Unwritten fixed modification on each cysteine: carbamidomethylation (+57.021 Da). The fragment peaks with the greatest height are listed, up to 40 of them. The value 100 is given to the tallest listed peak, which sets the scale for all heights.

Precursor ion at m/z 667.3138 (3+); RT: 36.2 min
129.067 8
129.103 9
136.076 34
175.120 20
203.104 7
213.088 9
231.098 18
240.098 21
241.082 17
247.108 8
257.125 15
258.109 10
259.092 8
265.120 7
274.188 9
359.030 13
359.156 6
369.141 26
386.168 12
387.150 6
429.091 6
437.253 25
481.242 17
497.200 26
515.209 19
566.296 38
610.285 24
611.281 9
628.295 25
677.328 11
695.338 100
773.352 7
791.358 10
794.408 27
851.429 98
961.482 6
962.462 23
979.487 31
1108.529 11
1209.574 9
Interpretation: EEQQIYTEQGVEEYVR 0.99
Mods: none
Monoisotopic mass: 1998.9171 Da
Error: +1.3 ppm
Intensity explained: 92%
Cleavages seen: 14 of 15
Protein: Cytosolic 5'-nucleotidase 1A (NT5C1A, Q9BXI3)
Position in protein: 66-81
Species: Homo sapiens
Observed mass: 1998.920 Da
Residues whose order the peaks leave open: none
Marked peaks:
136.076  imm Y
175.120  y1
231.098  a2
240.098  internal EQ-H2O
241.082  b2-H2O
247.108  internal YT-H2O
257.125  internal QQ
258.109  internal EQ
259.092  b2
265.120  internal YT
274.188  y2
359.156  a3
369.141  b3-H2O
386.168  internal EQQ
387.150  b3
437.253  y3
481.242  y8-H2O^2
497.200  b4-H2O
515.209  b4
566.296  y4
610.285  b5-H2O
628.295  b5
677.328  y5-H2O
695.338  y5
773.352  b6-H2O
791.358  b6
794.408  y6
851.429  y7
961.482  y8-H2O
962.462  y8-NH3
979.487  y8
1108.529  y9
1209.574  y10

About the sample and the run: The sample material stems from Homo sapiens. Frag. method: HCD.